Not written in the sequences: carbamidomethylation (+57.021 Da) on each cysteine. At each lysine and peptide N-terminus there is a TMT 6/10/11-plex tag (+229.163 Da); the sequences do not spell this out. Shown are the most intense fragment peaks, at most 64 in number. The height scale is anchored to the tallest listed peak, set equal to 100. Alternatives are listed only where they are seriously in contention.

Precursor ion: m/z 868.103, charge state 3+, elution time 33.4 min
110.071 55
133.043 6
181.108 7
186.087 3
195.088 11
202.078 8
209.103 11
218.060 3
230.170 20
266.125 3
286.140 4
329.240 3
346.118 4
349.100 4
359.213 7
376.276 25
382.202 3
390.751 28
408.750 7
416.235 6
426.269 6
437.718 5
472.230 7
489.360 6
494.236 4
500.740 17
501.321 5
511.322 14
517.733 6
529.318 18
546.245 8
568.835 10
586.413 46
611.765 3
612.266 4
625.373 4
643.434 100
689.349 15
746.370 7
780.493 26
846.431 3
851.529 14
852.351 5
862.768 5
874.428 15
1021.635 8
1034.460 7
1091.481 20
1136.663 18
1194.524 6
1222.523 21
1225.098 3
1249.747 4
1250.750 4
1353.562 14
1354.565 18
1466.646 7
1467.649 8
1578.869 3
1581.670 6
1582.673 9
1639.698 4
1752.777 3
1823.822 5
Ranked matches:
1. EGICGQCGMMIN[+0.9840]GIAHGPLK [99%]
Molecular formula: C104[13C]8H186N28[15N]2O32S4
Monoisotopic mass: 2601.2941 Da
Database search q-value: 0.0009
Observed mass: 2601.287 Da
Residues whose order the peaks leave open: G13-I14
Fragment assignments:
643.434 → y4
110.071 → H immonium
586.413 → y3
390.751 → y5++
780.493 → y5
376.276 → y1
1222.523 → b9
1091.481 → b8
230.170 → intact tag
1354.565 → b10 iso1
1136.663 → y9
529.318 → b3
874.428 → b6
689.349 → b4
1353.562 → b10
851.529 → y6
511.322 → y8++
195.088 → internal HG
209.103 → internal AH
568.835 → y9++
1582.673 → b12 iso1
1467.649 → b11 iso1
1021.635 → y8
181.108 → internal AH-CO
359.213 → b1
746.370 → b5
1034.460 → b7
1466.646 → b11
489.360 → y2
426.269 → y6++
133.043 → C(cam) immonium
416.235 → b2
1581.670 → b12
1194.524 → a9
501.321 → a3
1250.750 → y10 iso1
625.373 → y10++
1249.747 → y10
346.118 → internal CGQ
286.140 → internal IN[+0.9840]G
349.100 → internal CGM
266.125 → internal AHG
186.087 → internal GQ
846.431 → a6
218.060 → internal CG

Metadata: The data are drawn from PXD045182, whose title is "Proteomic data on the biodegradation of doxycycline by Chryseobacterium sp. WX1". The specimen is from Chryseobacterium sp. P567. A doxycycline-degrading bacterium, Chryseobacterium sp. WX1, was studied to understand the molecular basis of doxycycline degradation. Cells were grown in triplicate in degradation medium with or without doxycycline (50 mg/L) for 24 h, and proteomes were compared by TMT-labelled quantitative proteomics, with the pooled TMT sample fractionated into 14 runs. The proteins underwent trypsin digestion. Recorded with HCD fragmentation (instrument: Orbitrap Exploris 480).